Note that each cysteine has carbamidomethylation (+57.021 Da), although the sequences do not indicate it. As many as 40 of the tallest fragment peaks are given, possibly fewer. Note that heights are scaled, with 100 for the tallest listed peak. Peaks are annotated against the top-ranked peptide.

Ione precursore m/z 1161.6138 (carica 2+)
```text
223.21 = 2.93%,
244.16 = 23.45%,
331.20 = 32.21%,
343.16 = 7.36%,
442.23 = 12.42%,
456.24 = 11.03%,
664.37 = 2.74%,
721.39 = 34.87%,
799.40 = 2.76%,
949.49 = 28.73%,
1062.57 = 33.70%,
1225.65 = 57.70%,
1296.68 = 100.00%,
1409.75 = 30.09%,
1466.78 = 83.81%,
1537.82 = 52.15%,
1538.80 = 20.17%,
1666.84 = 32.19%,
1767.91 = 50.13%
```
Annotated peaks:
y(2) +PK 244.16
y(3) +S 331.20
y(6) +SFV 664.37
y(7) +G 721.39
y(9) +EV 949.49
y(10) +I 1062.57
y(11) +Y 1225.65
y(12) +A 1296.68
y(13) +L 1409.75
y(14) +G 1466.78
y(15) +A 1537.82
y(16) +E 1666.84
y(17) +T 1767.91
b(4) 442.23
int NDL 343.16
Peptide matches:
- LVNDLTEAGLAYIEVGSFVSPK [very high, 99%]
Modified residues: none
Elemental formula: C106H168N24O34
Theoretical neutral mass: 2321.2155 Da
Precursor error: -1.0 ppm
Matched intensity: 94%
Protein match: hydroxymethylglutaryl-CoA lyase (mvaB, Q88H25)
Residues: 33-54

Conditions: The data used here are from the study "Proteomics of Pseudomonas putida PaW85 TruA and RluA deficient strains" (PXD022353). Organism: Pseudomonas putida KT2440. Proteins were subjected to digestion with trypsin. Note that the instrument was LTQ Orbitrap XL.